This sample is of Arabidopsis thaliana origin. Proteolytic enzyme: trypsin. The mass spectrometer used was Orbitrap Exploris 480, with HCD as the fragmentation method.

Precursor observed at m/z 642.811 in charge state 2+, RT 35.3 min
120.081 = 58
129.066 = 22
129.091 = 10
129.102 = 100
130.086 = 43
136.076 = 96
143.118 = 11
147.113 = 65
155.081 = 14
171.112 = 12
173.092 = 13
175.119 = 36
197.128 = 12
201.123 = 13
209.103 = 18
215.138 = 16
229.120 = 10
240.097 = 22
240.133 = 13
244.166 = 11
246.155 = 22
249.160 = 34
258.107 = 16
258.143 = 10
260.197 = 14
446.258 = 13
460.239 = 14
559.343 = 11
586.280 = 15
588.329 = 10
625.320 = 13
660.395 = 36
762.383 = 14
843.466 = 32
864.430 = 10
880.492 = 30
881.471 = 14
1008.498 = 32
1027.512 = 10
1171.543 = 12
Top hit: EQM[Oxidation]GYTIDALK [high]
Modifications: oxidation on M3
Chemical formula: C55H89N13O20S
Theoretical neutral mass: 1283.6068 Da
Share of listed intensity explained: 48%
Bond coverage: 7 of 10
Stretches of unproven order: E1-Q2, G4-Y5, D8-A9
Peak assignments: y1-H2O = 129.102 | y1-NH3 = 130.086 | imm Y = 136.076 | y1 = 147.113 | b2-H2O = 240.097 | b2 = 258.107 | y2 = 260.197 | y4 = 446.258 | y5 = 559.343 | y6 = 660.395 | y8 = 880.492 | y9 = 1027.512